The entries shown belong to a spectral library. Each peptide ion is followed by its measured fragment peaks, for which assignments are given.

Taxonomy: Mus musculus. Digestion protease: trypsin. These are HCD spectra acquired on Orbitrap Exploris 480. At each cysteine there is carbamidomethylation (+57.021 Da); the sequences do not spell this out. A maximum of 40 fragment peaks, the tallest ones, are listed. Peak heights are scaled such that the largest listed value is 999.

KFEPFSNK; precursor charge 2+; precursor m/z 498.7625
110.071 48
120.081 156 imm(F)
129.102 999 y1-H2O
130.086 90 y1-NH3
136.075 67
147.113 151 y1
173.129 56
175.119 101
199.181 38
213.124 51
215.140 40
226.118 68
227.103 37 int EP
231.150 67
244.131 40 y2-NH3
244.166 74
245.129 37 int PF
259.145 52 b2-NH3
261.156 84 y2
276.171 59 b2
313.151 39
348.188 105 y3
387.204 81 b3-H2O
388.191 43 b3-NH3
398.745 148
405.213 114 b3
490.248 173 precursor-NH3(2+)
575.286 55 y5-NH3
592.309 473 y5
703.342 154 y6-H2O
714.415 47
721.350 183 y6
770.484 39
772.387 39
796.475 47
824.375 44
850.411 45 b7
851.403 61
867.421 41
868.420 363 y7
Estimated probability: 0.99

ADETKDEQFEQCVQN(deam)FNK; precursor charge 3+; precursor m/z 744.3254
120.081 999 imm(F)
129.102 439 y1-H2O
133.043 155 imm(C(cam))
141.066 144
147.113 183 y1
159.076 165 a2
187.072 315 b2
226.120 105
240.099 105
244.129 166 y2-NH3
261.156 358 y2
277.118 128 int FE
316.117 101 b3
408.228 234 y3
459.191 117
510.729 184
523.251 578 y4
633.306 132
634.285 424 y5-NH3
636.316 92
651.311 336 y5
661.288 114 b11(2+)
713.336 92
750.375 332 y6
789.321 168 b7
806.358 102
899.377 113 b8-H2O
910.410 554 y7
917.386 597 b8
919.404 97
1021.444 297 y8-NH3
1022.434 123
1023.470 93
1038.466 290 y8
1039.482 163
1047.446 90
1064.447 216 b9
1167.513 159 y9
1193.498 197 b10
1245.573 97
Estimated probability: 0.98

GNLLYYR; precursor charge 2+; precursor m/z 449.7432
110.071 47
120.081 110
127.050 155
129.102 145
130.086 61
136.076 88 imm(Y)
147.113 225
155.045 167 b2-NH3
159.113 118
169.134 122
172.072 632 b2
175.119 252 y1
189.087 49
197.129 72
199.180 55
200.139 37
240.134 256
257.161 69 a3
260.196 108
261.200 146
268.131 33 b3-NH3
284.160 46
285.158 239 b3
321.155 66 y2-NH3
338.182 158 y2
348.234 66
353.219 205
387.242 63
392.732 36
423.222 34
431.270 95
484.222 40 y3-NH3
501.246 999 y3
591.287 86
597.310 41 y4-NH3
614.330 760 y4
704.371 185
711.329 68
727.414 334 y5
803.445 83
Estimated probability: 0.99

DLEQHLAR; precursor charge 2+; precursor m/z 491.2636
110.072 385 imm(H)
115.051 209
120.081 214
129.103 524
130.087 262
136.076 628
147.113 659
157.061 399
159.076 228
174.088 188
175.119 372 y1
185.056 292
201.124 883 a2
202.083 823
229.119 296 b2
246.157 149 y2
258.145 331
276.156 377
293.114 147
320.124 343
359.242 200 y3
368.200 202 y6-H2O(2+)
377.205 208 y6(2+)
389.240 404
392.183 166
406.736 244
449.167 212
488.309 626
496.300 429 y4
549.300 205
617.352 532
624.361 321 y5
662.380 171
682.308 181
715.407 158
744.407 167
753.402 542 y6
772.398 316
780.414 999
877.437 151
Estimated probability: 0.90